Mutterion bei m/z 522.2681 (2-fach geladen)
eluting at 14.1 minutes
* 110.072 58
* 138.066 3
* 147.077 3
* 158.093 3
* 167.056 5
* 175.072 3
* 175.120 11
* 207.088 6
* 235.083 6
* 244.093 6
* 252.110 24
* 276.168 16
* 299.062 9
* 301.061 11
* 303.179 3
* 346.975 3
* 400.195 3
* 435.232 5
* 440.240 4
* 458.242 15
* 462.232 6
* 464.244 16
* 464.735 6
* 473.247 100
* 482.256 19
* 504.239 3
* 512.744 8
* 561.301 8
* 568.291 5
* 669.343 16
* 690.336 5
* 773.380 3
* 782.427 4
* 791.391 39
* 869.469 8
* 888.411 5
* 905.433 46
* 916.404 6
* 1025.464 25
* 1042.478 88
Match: SSSLTQHQR
Confidence: 99%
Modified residues: none
Elemental formula: C41H70N16O16
Share of listed intensity explained: 21%
Observed mass: 1042.522 Da
Stretches of unproven order: none
Annotated peaks:
ion	m/z
imm(H)	110.07
a(2)	147.08
y(1)-NH3	158.09
b(2)	175.07
y(1)	175.12
b(3)-H2O	244.09
y(2)	303.18
y(7)(2+)	435.23
y(3)	440.24
y(4)	568.29
y(5)	669.34
y(6)	782.43
y(7)	869.47
Probable co-eluting peptide: HNTEVGETR (2+, m/z 521.75): b(2) 252.11, y(2) 276.17, y(4) 462.23, y(5) 561.30, y(7) 791.39, y(8) 905.43

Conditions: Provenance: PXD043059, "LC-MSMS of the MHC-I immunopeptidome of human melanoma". Sample source (organism): Homo sapiens. Recorded for this sample: extract: MHC class I immunoprecipitated peptides. Enzyme: none (no digestion step). Instrument | orbitrap.